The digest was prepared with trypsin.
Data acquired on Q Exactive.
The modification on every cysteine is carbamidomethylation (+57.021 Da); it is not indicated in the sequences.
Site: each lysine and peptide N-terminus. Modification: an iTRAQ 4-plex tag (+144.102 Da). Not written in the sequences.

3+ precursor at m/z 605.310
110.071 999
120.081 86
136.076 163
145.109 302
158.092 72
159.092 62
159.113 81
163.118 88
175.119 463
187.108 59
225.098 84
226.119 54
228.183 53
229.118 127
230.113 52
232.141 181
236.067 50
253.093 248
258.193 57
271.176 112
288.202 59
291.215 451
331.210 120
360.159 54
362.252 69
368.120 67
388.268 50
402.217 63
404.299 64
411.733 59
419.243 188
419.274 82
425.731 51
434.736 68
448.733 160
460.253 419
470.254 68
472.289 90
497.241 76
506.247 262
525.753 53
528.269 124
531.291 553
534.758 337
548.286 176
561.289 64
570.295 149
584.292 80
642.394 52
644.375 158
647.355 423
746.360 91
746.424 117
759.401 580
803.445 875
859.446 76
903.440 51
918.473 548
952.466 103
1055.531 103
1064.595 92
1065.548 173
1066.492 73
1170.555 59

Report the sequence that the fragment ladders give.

Precursor neutral mass is 1812.908 Da (m/z 605.310, charge state 3+).

In the y series, reading runs from the C-terminus and begins at water plus a proton (19.018):
y1 175.119: +156.101 = R
y2 288.202: +113.083 = L/I
y3 419.243: +131.041 = M
y4 548.286: +129.043 = E
y5 647.355: +99.069 = V
y6 746.424: +99.069 = V
y7 803.445: +57.021 = G
y8 918.473: +115.028 = D
y9 1055.531: +137.058 = H
y10 1170.555: +115.024 = D
MH+ - last y ion: 643.36 = a gap (residues unknown)

b ions in order from the N-terminus, measured from a proton (1.007):
b1 232.141: +231.134 = S with the terminal +144.10
b2 331.210: +99.069 = V
b3 460.253: +129.043 = E
b4 531.291: +71.038 = A
b5 644.375: +113.084 = L/I
b6 759.401: +115.026 = D

For the matched peptide, SVEALDHDGVVEMIR, the calculated mass is 1812.916 Da. The masses do not tell L from I, so that choice is not read from the ladders.

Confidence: 99%
Fragment matches:
m/z 110.071: Imm-H
m/z 803.445: y7
m/z 759.401: b6
m/z 531.291: b4
m/z 918.473: y8
m/z 175.119: y1
m/z 647.355: y5
m/z 460.253: b3
m/z 534.758: b9++
m/z 145.109: cleaved tag
m/z 506.247: b8++
m/z 253.093: internal DH
m/z 419.243: y3
m/z 232.141: b1
m/z 548.286: y4
m/z 448.733: b7++
m/z 644.375: b5
m/z 229.118: internal VE
m/z 528.269: y9++
m/z 331.210: b2
m/z 746.424: y6
m/z 271.176: y2-NH3
m/z 1055.531: y9
m/z 225.098: internal DH-CO
m/z 584.292: b10++
m/z 497.241: b8-H2O++
m/z 158.092: y1-NH3
m/z 368.120: internal DHD
m/z 402.217: y3-NH3
m/z 1170.555: y10
m/z 288.202: y2
m/z 360.159: internal VEM
m/z 525.753: b9-H2O++